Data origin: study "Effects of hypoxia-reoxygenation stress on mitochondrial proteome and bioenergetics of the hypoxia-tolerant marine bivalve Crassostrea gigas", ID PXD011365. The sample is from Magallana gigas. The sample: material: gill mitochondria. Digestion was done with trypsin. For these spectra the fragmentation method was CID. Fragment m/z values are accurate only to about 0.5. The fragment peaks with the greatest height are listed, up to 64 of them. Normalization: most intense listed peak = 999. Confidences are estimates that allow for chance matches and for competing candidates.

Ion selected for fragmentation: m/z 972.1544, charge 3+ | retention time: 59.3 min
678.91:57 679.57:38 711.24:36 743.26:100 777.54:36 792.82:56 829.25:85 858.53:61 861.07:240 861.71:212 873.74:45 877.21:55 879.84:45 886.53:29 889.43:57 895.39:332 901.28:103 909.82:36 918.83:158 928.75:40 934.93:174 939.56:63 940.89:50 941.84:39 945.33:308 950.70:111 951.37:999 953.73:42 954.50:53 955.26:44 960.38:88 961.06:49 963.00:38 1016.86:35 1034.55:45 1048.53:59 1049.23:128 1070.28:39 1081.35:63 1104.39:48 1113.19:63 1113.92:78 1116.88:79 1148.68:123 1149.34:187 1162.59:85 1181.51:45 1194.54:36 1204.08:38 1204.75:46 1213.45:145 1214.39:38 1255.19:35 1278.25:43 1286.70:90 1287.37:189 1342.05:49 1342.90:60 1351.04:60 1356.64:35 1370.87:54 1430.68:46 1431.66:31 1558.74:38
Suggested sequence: ITQFEAEFLDHVKGHQQEM(+15.99)LTQIR, 99%
Modified residues: oxidation on M19
Chemical formula: C128H200N36O40S
Theoretical neutral mass: 2913.4443 Da
Mass error: -1.0 ppm
Cleavages seen: 13 of 23
Ion assignments:
- 861.07: y14^2+
- 918.83: y15^2+
- 1213.45: y20^2+
- 1148.68: y19^2+
- 743.26: y12^2+
- 1286.70: y21^2+
- 1162.59: y9
- 1113.19: y18^2+
- 1048.53: y17^2+
- 889.43: y7-17
- 1370.87: b23^2+
- 1430.68: b12
- 1034.55: y8
- 1558.74: b13
- 777.54: y6
- 1194.54: b10
- 1356.64: y11
- 1431.66: b12 isotope